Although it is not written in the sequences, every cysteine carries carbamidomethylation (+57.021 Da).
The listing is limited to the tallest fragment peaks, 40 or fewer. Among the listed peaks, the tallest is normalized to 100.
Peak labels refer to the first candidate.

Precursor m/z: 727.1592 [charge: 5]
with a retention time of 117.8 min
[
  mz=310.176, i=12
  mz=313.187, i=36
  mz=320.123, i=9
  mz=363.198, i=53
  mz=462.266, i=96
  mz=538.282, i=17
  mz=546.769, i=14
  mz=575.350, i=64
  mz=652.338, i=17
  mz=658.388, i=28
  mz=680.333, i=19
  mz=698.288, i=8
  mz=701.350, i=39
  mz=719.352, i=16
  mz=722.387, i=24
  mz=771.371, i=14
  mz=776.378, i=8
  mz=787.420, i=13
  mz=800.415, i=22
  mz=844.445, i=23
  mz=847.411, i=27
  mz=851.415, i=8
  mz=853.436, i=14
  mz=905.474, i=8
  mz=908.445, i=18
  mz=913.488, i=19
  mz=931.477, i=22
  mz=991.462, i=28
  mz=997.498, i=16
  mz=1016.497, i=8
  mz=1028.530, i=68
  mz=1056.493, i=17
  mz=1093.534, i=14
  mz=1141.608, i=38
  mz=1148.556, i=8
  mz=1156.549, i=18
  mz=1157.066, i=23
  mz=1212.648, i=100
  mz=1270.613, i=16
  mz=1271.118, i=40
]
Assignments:
y3: 363.198
y4: 462.266
y5: 575.350
y6: 722.387
y7: 851.415
y8: 908.445
y10++: 546.769
b6: 680.333
b8: 905.474
b21++: 1156.549
b21+++: 771.371
b23++: 1270.613
b23+++: 847.411
y6-CH4SO: 658.388
y8-CH4SO: 844.445
y9-CH4SO: 931.477
y10-CH4SO: 1028.530
a6: 652.338
int DFG: 320.123
b23++ 13C: 1271.118
Leading candidate: VDTINHPKPDFGDISKLDFGDIDPSGEM[Oxidation]IVSTR, 0.90
Mods: oxidation on M28
Theoretical neutral mass: 3630.7512 Da
Mass error: +2.3 ppm
From protein: E2.7.3.3 (MEDL_17600, A0A8S3R8F7)
Protein's organism: Mytilus edulis
Order not shown by the fragments: V1-H6, P7-K8, P9-D21, I22-D23, P24-S25, S31-R33

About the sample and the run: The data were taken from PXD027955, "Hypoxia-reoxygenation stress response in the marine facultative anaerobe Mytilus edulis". The sample was sourced from Mytilus edulis. Conditions of this sample: material: digestive gland mitochondria; extract: phosphoprotein enrichment; treatment: normoxic control. The digest was prepared with trypsin. Instrument = Q Exactive.